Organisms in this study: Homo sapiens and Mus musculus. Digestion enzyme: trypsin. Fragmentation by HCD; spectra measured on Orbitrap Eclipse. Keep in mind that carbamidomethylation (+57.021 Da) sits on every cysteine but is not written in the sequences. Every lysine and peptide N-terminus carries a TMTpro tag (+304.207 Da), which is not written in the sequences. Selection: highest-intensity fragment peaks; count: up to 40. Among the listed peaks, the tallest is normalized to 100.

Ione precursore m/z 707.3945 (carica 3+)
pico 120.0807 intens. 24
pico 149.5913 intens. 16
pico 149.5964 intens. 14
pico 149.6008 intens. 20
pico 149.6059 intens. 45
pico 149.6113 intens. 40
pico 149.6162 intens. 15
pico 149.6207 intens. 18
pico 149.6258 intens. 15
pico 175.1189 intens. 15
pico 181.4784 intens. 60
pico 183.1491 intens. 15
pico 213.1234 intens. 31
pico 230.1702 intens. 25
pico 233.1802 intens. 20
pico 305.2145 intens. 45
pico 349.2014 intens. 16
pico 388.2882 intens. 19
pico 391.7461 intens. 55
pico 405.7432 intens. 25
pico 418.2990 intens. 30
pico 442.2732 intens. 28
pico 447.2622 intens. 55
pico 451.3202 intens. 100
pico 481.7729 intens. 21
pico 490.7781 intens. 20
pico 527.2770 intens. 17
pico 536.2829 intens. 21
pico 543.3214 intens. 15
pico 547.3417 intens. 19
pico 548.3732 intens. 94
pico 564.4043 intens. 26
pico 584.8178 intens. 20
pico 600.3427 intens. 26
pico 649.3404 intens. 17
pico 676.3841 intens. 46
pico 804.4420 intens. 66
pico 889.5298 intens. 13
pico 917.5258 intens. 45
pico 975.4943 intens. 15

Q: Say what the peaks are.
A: y1+ +K = 451.3202 | y2+ +L = 564.4043 | b1+ +L = 418.2990 | b2+ +E = 547.3417 | b3+ +E = 676.3841 | b4+ +Q = 804.4420 | b5+ +L = 917.5258 | b7++ +HN = 584.8178 | b8++ +E = 649.3404 | a5+ = 889.5298 | whole tag = 305.2145

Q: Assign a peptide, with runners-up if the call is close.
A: LEEQLHNEMQLK [near certain, 99%]

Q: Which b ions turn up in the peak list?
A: b1, b2, b3, b4, b5, b7 and b8.

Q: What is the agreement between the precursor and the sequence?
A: Error in ppm: +1.1 (calculated m/z 707.3937).